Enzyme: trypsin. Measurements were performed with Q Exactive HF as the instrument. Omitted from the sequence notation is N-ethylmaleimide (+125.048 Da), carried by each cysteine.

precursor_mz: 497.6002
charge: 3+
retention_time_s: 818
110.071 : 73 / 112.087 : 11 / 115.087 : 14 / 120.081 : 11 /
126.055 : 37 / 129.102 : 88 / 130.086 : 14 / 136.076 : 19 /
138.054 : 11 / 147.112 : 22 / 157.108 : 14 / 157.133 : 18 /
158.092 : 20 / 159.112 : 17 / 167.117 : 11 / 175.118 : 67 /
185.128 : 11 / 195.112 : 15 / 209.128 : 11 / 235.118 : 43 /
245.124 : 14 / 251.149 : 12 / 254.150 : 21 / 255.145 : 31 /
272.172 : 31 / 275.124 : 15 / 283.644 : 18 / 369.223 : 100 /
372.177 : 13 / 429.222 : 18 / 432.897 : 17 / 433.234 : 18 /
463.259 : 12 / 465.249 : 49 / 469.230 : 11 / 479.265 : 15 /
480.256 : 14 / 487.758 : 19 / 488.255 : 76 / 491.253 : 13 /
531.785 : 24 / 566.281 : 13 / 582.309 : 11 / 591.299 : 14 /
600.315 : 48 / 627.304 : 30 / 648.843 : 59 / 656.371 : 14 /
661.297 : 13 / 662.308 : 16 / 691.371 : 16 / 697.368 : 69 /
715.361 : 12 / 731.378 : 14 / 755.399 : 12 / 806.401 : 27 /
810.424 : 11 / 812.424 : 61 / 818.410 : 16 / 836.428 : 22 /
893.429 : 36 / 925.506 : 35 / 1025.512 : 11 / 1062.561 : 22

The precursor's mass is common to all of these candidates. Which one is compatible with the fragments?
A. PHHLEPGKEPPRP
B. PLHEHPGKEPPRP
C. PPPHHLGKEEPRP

It is C, PPPHHLGKEEPRP. The number of matched b and y ions is 6 for A, 4 for B and 16 for C.

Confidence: 99%
Assigned peaks: 110.07 imm H, 112.09 imm R-NH3, 167.12 a2, 195.11 b2, 235.12 int PH, 251.15 int HL, 255.15 y2-NH3, 272.17 y2, 275.12 int HH, 283.64 b5^2, 369.22 y3, 372.18 int PHH, 429.22 b4, 432.90 y11^3, 433.23 y11^3 M+1, 463.26 y8^2, 465.25 y12^3, 469.23 int PPHH, 480.26 y4-H2O, 488.26 b9-H2O^2, 531.79 y9^2, 566.28 b5, 582.31 int PPHHL, 600.32 y10^2, 627.30 y5, 648.84 y11^2, 697.37 y12^2, 755.40 y6, 812.42 y7, 925.51 y8, 1062.56 y9